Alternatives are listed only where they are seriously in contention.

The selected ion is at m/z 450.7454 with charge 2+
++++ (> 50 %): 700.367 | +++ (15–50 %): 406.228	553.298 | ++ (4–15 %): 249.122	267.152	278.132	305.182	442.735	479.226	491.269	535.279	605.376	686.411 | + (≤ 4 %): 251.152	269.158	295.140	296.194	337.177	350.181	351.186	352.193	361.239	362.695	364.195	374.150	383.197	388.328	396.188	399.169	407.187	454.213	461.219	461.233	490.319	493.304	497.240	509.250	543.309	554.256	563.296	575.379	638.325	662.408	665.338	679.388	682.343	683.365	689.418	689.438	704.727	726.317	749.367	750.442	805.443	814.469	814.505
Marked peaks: 305.182 y3, 406.228 y4, 553.298 y5, 700.367 y6, 535.279 y5-H2O, 682.343 y6-H2O, 249.122 int. FT, 497.240 int. FFTT
Ranked matches:
1. SIFFTTGK, confident
PTMs: none; Monoisotopic mass: 899.4753 Da; Precursor mass error: +1.1 ppm; Share of listed intensity explained: 59%; Cleavages seen: 4 of 7

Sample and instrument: Species: Flavobacterium johnsoniae. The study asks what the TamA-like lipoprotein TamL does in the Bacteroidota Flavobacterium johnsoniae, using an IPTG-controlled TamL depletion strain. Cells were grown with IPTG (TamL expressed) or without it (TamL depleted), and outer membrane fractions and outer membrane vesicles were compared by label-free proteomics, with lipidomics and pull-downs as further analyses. Digested with trypsin. The instrument used was timsTOF Pro.